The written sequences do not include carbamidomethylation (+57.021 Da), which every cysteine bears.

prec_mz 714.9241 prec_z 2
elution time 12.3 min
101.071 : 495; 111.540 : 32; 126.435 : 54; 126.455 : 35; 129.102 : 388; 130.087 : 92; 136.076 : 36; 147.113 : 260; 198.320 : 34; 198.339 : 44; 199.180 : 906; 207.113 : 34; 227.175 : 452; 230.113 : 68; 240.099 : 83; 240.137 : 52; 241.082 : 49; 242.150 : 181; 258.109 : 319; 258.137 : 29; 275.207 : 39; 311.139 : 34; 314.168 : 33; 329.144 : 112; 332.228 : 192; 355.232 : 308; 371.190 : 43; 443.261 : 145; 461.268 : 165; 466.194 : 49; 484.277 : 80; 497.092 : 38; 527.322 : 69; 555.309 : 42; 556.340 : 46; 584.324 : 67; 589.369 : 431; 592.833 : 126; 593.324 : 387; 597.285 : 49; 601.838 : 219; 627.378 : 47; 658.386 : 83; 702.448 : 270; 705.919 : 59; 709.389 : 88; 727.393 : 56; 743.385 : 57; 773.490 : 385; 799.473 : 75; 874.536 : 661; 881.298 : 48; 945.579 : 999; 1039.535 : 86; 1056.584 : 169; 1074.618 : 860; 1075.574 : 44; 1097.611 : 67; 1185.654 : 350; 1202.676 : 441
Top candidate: LLQEATAIKEGKK
Assignment confidence: very strong, 99%
Modified residues: none
Formula: C63H113N17O20
Bonds covered: 12 of 12
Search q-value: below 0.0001
Protein match: 60S ribosomal protein L8 (SMACR_03419, A0A8S8ZCL8)
Organism: Sordaria macrospora
Observed mass: 1427.834 Da
Stretches of unproven order: none
Marked peaks: 147.113 = y1; 275.207 = y2; 332.228 = y3; 461.268 = y4; 589.369 = y5; 702.448 = y6; 773.490 = y7; 874.536 = y8; 945.579 = y9; 1074.618 = y10; 1202.676 = y11; 601.838 = y11 2+; 658.386 = y12 2+; 227.175 = b2; 355.232 = b3; 484.277 = b4; 555.309 = b5; 727.393 = b7; 1097.611 = b10; 129.102 = y1-H2O; 130.087 = y1-NH3; 443.261 = y4-H2O; 1056.584 = y10-H2O; 1185.654 = y11-NH3; 592.833 = y11-H2O 2+; 593.324 = y11-NH3 2+; 709.389 = b7-H2O; 199.180 = a2; 527.322 = a5; 705.919 = precursor-H2O 2+; 230.113 = internal QE-CO; 240.099 = internal QE-H2O; 242.150 = internal LQ; 258.109 = internal QE; 329.144 = internal QEA; 371.190 = internal LQE; 101.071 = immonium Q

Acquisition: The sample was sourced from Sordaria macrospora. Protease used: trypsin.